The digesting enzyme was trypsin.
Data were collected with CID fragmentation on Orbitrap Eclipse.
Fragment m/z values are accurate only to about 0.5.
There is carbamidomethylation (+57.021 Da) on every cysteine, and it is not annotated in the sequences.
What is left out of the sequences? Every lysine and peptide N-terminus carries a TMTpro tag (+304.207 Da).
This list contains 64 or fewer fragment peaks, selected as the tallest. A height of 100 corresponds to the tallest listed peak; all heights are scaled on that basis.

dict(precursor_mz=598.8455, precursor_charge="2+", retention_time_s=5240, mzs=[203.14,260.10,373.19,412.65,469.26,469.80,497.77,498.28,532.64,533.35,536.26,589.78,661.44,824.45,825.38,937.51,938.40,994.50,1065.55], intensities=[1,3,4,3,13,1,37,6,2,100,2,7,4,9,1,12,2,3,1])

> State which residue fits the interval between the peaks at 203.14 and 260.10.
The match is glycine (G): gap 56.96, residue mass 57.02.

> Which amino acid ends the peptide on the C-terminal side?
It is leucine or isoleucine (L/I).

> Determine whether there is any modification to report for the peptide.
None.

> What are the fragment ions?
y2 +AL = 203.14 | y3 +G = 260.10 | y4 +I = 373.19 | y5 +Y = 536.26 | b2 +DL = 533.35 | b3 +Q = 661.44 | b4 +Y = 824.45 | b5 +I = 937.51 | b6 +G = 994.50 | b7 +A = 1065.55 | prec-H2O++ = 589.78 | b4 M+1 = 825.38 | b5 M+1 = 938.40

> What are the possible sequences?
1) DLQYIGAL	99%

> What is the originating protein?
phospholipase C (KY5_5660, A0A291QGJ5), residues 117 to 124.

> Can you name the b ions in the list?
b2, b3, b4, b5, b6 and b7.

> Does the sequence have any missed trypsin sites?
Count: 0.

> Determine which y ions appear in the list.
y2, y3, y4 and y5.